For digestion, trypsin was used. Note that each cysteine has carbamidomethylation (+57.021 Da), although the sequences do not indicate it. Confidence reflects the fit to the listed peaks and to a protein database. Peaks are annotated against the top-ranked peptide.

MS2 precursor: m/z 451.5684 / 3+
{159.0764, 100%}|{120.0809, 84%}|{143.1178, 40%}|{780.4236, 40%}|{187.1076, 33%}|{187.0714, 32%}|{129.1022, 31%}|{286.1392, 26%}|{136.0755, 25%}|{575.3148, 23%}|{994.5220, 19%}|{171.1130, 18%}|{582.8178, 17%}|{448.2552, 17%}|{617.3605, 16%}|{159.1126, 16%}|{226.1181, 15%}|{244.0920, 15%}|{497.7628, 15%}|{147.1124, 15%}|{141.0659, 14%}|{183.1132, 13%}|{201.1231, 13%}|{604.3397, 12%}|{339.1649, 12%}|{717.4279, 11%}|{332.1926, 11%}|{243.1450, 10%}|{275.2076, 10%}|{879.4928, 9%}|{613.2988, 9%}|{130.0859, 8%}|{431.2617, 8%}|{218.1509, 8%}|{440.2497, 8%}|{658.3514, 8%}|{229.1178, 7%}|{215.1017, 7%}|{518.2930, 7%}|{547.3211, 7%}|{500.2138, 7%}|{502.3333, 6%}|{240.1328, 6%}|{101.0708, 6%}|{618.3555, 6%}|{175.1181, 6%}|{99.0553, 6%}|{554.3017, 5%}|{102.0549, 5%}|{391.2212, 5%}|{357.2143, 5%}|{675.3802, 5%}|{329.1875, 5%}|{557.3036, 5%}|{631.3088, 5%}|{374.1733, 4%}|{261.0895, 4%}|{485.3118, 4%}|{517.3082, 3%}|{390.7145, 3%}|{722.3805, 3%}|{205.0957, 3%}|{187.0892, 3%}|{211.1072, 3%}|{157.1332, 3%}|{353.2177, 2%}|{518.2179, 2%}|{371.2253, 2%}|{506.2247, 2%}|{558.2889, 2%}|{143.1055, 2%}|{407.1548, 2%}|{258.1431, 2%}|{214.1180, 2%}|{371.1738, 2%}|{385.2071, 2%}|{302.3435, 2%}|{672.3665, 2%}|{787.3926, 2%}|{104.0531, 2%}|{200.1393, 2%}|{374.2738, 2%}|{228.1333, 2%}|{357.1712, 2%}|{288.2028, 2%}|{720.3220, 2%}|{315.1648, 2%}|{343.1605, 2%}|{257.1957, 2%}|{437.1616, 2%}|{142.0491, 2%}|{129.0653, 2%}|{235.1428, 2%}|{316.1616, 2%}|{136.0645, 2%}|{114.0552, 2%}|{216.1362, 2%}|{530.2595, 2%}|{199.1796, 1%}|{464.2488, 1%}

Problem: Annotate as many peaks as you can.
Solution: 102.0549 a1; 104.0531 imm M; 120.0809 imm F; 200.1393 y2-H2O; 201.1231 y2-NH3; 216.1362 y4^2; 218.1509 y2; 240.1328 b2-H2O; 258.1431 b2; 315.1648 y3-NH3; 316.1616 b5^2; 332.1926 y3; 371.1738 b3-H2O; 374.1733 internal MEL; 431.2617 y4; 500.2138 b4-H2O; 518.2179 b4; 518.2930 y5; 557.3036 y6-H2O; 558.2889 y6-NH3; 575.3148 y6; 613.2988 b5-H2O; 631.3088 b5; 722.3805 y7

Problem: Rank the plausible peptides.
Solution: EKMELFGSVNKA, probability 0.99